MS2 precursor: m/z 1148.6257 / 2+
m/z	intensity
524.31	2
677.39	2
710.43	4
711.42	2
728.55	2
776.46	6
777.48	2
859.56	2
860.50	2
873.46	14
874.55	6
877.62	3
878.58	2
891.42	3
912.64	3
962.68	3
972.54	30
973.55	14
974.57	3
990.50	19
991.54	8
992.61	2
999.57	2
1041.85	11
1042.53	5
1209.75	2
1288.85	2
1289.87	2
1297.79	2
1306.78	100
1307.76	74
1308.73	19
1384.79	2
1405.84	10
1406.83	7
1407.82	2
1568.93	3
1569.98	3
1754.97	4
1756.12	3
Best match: TLPMVWYVPPLSPIQNAIEK, probability 90%
Modified residues: none
Calculated mass: 2295.2337 Da
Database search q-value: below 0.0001
Observed mass: 2295.237 Da
Stretches of unproven order: T1-L2, P3-V5, P10-L11, P13-K20
Ions assigned:
524.31	2	b5-H2O
677.39	2	unassigned
710.43	4	b6-H2O
711.42	2	unassigned
728.55	2	b6
776.46	6	unassigned
777.48	2	unassigned
859.56	2	unassigned
860.50	2	unassigned
873.46	14	b7-H2O
874.55	6	b7-H2O isotope
877.62	3	unassigned
878.58	2	unassigned
891.42	3	b7
912.64	3	y8
962.68	3	a8
972.54	30	b8-H2O
973.55	14	b8-H2O isotope
974.57	3	unassigned
990.50	19	b8
991.54	8	b8 isotope
992.61	2	unassigned
999.57	2	y9
1041.85	11	y18²⁺
1042.53	5	unassigned
1209.75	2	y11
1288.85	2	y12-H2O
1289.87	2	unassigned
1297.79	2	b11
1306.78	100	y12
1307.76	74	y12 isotope
1308.73	19	unassigned
1384.79	2	b12
1405.84	10	y13
1406.83	7	y13 isotope
1407.82	2	unassigned
1568.93	3	y14
1569.98	3	unassigned
1754.97	4	y15
1756.12	3	y15 isotope

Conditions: Species listed for the study: Bathymodiolus thermophilus and Bathymodiolus azoricus. Sample conditions: material: gill tissue. The proteins had been digested by trypsin. Fragments were measured at unit resolution, so match them within 0.5 m/z.